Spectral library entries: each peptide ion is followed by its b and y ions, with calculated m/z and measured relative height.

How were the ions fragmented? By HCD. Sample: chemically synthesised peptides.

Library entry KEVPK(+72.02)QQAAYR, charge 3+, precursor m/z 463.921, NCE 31
[
936.490 [2] <y7>
782.441 [5] <b6>
736.374 [17] <y6>
654.382 [14] <b5>
608.322 [35] <b10++>
608.315 [35] <y5>
517.275 [34] <y8++>
491.272 [5] <b8++>
480.257 [46] <y4>
468.749 [1] <y7++>
455.753 [7] <b7++>
454.266 [4] <b4>
409.219 [42] <y3>
391.724 [2] <b6++>
357.213 [52] <b3>
338.182 [16] <y2>
327.695 [4] <b5++>
258.145 [16] <b2>
175.119 [100] <y1>
]

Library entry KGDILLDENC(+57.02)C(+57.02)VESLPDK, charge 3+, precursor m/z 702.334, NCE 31
[
1633.720 [2] <b14>
1546.688 [1] <b13>
1417.645 [1] <b12>
1221.524 [1] <y10>
1158.546 [11] <b10>
1107.481 [21] <y9>
998.515 [14] <b9>
947.450 [10] <y8>
884.472 [22] <b8>
789.842 [1] <y13++>
787.420 [33] <y7>
773.847 [1] <b13++>
755.430 [19] <b7>
688.351 [38] <y6>
640.403 [26] <b6>
579.777 [9] <b10++>
559.309 [28] <y5>
527.319 [19] <b5>
499.761 [4] <b9++>
472.277 [9] <y4>
414.235 [17] <b4>
378.219 [5] <b7++>
359.193 [100] <y3>
344.679 [2] <y6++>
301.151 [4] <b3>
262.140 [15] <y2>
147.113 [32] <y1>
]

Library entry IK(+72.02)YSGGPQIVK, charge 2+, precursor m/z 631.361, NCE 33
[
1148.631 [11] <y10>
1016.541 [1] <b9>
948.515 [100] <y9>
903.457 [4] <b8>
785.452 [45] <y8>
698.420 [15] <y7>
678.346 [3] <b6>
641.398 [6] <y6>
621.324 [1] <b5>
584.377 [7] <y5>
574.819 [4] <y10++>
564.303 [1] <b4>
487.324 [1] <y4>
477.271 [4] <b3>
474.761 [1] <y9++>
452.232 [1] <b8++>
359.265 [4] <y3>
314.207 [38] <b2>
246.181 [7] <y2>
147.113 [6] <y1>
]

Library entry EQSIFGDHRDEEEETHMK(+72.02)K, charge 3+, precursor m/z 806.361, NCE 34
[
1080.487 [72] <y17++>
1036.971 [17] <y16++>
980.429 [82] <y15++>
906.894 [50] <y14++>
820.870 [75] <y12++>
716.376 [19] <y5>
615.328 [17] <y4>
478.269 [43] <y3>
347.229 [100] <y2>
345.140 [22] <b3>
258.108 [64] <b2>
147.113 [76] <y1>
]

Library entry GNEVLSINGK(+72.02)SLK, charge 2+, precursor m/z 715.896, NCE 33
[
1259.721 [3] <y11>
1130.678 [13] <y10>
1031.609 [100] <y9>
918.525 [98] <y8>
831.493 [26] <y7>
718.409 [42] <y6>
604.366 [19] <y5>
600.299 [12] <b6>
565.843 [1] <y10++>
547.345 [5] <y4>
516.308 [1] <y9++>
513.267 [4] <b5>
400.183 [17] <b4>
347.229 [19] <y3>
301.114 [80] <b3>
260.197 [3] <y2>
172.072 [43] <b2>
147.113 [12] <y1>
]

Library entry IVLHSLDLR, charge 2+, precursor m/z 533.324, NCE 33
[
952.557 [4] <y8>
853.489 [45] <y7>
778.446 [10] <b7>
740.405 [44] <y6>
603.346 [54] <y5>
550.335 [3] <b5>
516.314 [6] <y4>
476.782 [8] <y8++>
463.303 [6] <b4>
427.248 [19] <y7++>
370.706 [40] <y6++>
288.203 [100] <y2>
213.160 [32] <b2>
175.119 [25] <y1>
]

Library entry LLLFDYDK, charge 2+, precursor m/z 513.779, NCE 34
[
913.467 [26] <y7>
800.383 [100] <y6>
687.298 [91] <y5>
540.230 [26] <y4>
425.203 [52] <y3>
262.140 [73] <y2>
227.175 [95] <b2>
147.113 [97] <y1>
]

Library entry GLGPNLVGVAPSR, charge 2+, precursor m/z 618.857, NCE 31
[
1066.600 [6] <y11>
912.526 [18] <y9>
798.483 [16] <y8>
708.404 [1] <b8>
685.399 [54] <y7>
651.382 [1] <b7>
590.346 [11] <y12++>
586.331 [100] <y6>
552.314 [5] <b6>
533.804 [1] <y11++>
529.309 [5] <y5>
439.230 [4] <b5>
430.241 [12] <y4>
359.204 [18] <y3>
343.203 [6] <y7++>
325.187 [16] <b4>
293.669 [1] <y6++>
228.134 [8] <b3>
175.119 [70] <y1>
171.113 [7] <b2>
]

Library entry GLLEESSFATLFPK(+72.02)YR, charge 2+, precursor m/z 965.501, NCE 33
[
1646.806 [12] <y13>
1517.763 [22] <y12>
1388.721 [46] <y11>
1301.689 [36] <y10>
1214.657 [40] <y9>
1067.588 [71] <y8>
1035.499 [4] <b10>
996.551 [60] <y7>
895.504 [31] <y6>
782.420 [63] <y5>
635.351 [100] <y4>
542.282 [4] <b5>
538.298 [4] <y3>
413.239 [6] <b4>
338.182 [5] <y2>
284.197 [21] <b3>
175.119 [19] <y1>
171.113 [12] <b2>
]

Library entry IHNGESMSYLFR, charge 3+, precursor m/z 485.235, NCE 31
[
1019.425 [4] <b9>
903.439 [2] <y7>
856.362 [10] <b8>
816.407 [9] <y6>
769.330 [10] <b7>
685.367 [100] <y5>
640.292 [2] <b11++>
638.289 [28] <b6>
602.277 [2] <y10++>
598.335 [52] <y4>
551.257 [16] <b5>
510.216 [2] <b9++>
452.223 [1] <y7++>
435.271 [74] <y3>
422.215 [5] <b4>
408.707 [2] <y6++>
365.193 [12] <b3>
322.187 [39] <y2>
319.648 [2] <b6++>
299.671 [7] <y4++>
276.132 [3] <b5++>
251.150 [32] <b2>
218.139 [6] <y3++>
175.119 [36] <y1>
]